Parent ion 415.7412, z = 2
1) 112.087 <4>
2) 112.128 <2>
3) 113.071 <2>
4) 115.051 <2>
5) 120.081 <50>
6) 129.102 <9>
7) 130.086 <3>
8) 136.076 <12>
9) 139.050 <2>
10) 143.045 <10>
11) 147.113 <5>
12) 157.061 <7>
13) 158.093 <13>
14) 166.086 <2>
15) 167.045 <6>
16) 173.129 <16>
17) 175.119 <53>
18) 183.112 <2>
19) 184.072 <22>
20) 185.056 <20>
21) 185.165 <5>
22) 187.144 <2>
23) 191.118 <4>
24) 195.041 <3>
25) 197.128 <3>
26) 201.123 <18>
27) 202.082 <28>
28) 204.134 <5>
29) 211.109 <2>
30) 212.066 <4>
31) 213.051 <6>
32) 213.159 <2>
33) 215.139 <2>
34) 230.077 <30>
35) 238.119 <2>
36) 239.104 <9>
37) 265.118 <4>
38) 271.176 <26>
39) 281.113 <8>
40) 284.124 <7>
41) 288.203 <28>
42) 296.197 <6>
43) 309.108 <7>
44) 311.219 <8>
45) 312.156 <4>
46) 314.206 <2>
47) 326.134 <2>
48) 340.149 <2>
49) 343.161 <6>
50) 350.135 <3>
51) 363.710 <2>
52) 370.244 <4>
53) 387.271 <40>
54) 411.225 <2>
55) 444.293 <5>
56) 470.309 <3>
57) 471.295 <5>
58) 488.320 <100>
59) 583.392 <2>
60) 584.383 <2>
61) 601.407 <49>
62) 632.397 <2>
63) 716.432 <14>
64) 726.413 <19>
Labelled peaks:
- 175.12: y1 +R
- 288.20: y2 +L
- 387.27: y3 +V
- 488.32: y4 +T
- 601.41: y5 +L
- 716.43: y6 +D
- 230.08: b2 +ND
- 343.16: b3 +L
- 158.09: y1-NH3
- 271.18: y2-NH3
- 370.24: y3-NH3
- 470.31: y4-H2O
- 471.30: y4-NH3
- 583.39: y5-H2O
- 584.38: y5-NH3
- 212.07: b2-H2O
- 213.05: b2-NH3
- 326.13: b3-NH3
- 202.08: a2
- 173.13: internal TV-CO
- 183.11: internal TV-H2O
- 185.17: internal VL-CO
- 187.14: internal LT-CO
- 197.13: internal LT-H2O
- 201.12: internal TV
- 213.16: internal VL
- 215.14: internal LT
- 296.20: internal LTV-H2O
- 314.21: internal LTV
- 112.09: imm R-NH3
Peptide matches:
1. NDLTVLR | high, 99%
Modified residues: none
Calculated monoisotopic mass: 829.4658 Da
Error: +2.5 ppm
Source protein: Neutrophil-activating protein A (TPE_0924, S5ZTE7)
Observed mass: 829.468 Da

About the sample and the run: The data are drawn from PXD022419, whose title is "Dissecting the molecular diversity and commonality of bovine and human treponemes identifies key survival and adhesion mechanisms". Recorded for this sample: organism: Treponema pedis; material: cell pellet. The digestion used trypsin. The measurements were made on Q Exactive.